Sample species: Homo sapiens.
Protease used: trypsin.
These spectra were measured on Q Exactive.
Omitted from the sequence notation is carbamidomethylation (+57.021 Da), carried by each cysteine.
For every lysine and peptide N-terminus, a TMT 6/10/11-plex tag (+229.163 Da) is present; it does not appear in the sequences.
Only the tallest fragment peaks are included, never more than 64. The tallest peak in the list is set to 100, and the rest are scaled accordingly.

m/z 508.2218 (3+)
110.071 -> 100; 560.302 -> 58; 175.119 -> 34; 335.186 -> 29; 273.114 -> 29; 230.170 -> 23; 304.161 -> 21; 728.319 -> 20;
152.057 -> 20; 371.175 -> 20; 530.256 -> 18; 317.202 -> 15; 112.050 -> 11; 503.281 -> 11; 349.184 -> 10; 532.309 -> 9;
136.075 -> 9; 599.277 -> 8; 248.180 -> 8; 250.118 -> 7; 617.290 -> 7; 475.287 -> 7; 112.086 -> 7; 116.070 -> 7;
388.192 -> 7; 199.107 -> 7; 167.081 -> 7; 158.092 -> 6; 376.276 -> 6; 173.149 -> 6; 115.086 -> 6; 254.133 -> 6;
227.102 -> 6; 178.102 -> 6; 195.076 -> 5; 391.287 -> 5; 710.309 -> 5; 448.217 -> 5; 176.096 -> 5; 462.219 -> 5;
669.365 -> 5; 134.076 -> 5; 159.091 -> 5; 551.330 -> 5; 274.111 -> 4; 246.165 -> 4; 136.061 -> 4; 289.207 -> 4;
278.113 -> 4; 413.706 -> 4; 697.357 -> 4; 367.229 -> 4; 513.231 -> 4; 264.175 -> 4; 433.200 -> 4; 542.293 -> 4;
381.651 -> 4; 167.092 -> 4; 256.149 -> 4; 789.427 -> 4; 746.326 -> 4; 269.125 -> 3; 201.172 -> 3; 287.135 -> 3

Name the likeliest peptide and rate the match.
SWGHES(+79.97)PEER
Posterior probability: 99%

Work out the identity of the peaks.
110.071 → immonium H
112.086 → immonium R-NH3
158.092 → y1-NH3
159.091 → immonium W
175.119 → y1
199.107 → PE-CO internal
227.102 → PE internal
230.170 → cleaved tag
287.135 → y2-NH3
289.207 → a1
304.161 → y2
317.202 → b1
349.184 → b4(2+)
413.706 → b5(2+)
433.200 → y3
448.217 → b6-H3PO4(2+)
475.287 → a2
503.281 → b2
513.231 → y4-NH3
530.256 → y4
532.309 → a3
542.293 → b3-H2O
560.302 → b3
599.277 → y5-H3PO4
669.365 → a4
697.357 → b4
728.319 → y6-H3PO4

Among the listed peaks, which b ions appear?
b1, b2, b3, b4 and b5.